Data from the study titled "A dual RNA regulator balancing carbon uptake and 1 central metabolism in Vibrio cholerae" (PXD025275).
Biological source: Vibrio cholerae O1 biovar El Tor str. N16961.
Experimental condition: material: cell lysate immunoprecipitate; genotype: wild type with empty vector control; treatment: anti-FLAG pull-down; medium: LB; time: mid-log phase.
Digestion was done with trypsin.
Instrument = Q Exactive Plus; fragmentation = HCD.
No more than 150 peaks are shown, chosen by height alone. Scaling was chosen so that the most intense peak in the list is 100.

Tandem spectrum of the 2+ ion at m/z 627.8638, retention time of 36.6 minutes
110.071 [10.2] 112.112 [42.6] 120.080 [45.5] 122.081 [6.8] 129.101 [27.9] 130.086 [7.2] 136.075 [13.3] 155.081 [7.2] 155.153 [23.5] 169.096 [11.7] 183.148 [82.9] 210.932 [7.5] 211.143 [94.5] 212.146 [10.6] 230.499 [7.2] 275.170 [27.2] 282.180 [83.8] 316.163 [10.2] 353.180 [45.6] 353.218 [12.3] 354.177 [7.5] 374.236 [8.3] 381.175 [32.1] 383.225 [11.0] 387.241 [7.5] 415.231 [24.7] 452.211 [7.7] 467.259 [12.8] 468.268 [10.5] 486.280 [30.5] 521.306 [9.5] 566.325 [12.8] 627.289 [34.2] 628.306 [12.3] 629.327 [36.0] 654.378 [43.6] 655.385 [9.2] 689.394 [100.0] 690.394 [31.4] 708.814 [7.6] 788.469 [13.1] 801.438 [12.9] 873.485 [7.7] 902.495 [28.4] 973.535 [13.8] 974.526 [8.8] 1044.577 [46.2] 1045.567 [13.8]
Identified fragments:
y3 +AGK 275.170
y4 +V 374.236
y5 +F 521.306
y7 +PA 689.394
y8 +V 788.469
y9 +N 902.495
y10 +A 973.535
y11 +A 1044.577
b2 +[Delta:H(2)C(2)]-IA 211.143
b3 +A 282.180
b4 +A 353.218
b5 +N 467.259
b6 +V 566.325
y1-H2O 129.101
y1-NH3 130.086
a1 112.112
a2 183.148
int PA 169.096
int PAF 316.163
int VPAF 415.231
Imm-F 120.080
b2+i 212.146
y7+i 690.394
Best match: [Delta:H(2)C(2)]-IAAANVPAFVAGK - very likely
Calculated mass: 1253.7132 Da; Precursor mass error: -0.1 ppm; Cleavages seen: 8 of 12; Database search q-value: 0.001; Organism: Vibrio cholerae; Precursor neutral mass: 1253.713 Da; Order not fixed by the main ion series: I1-A2, P7-A8, A11-K13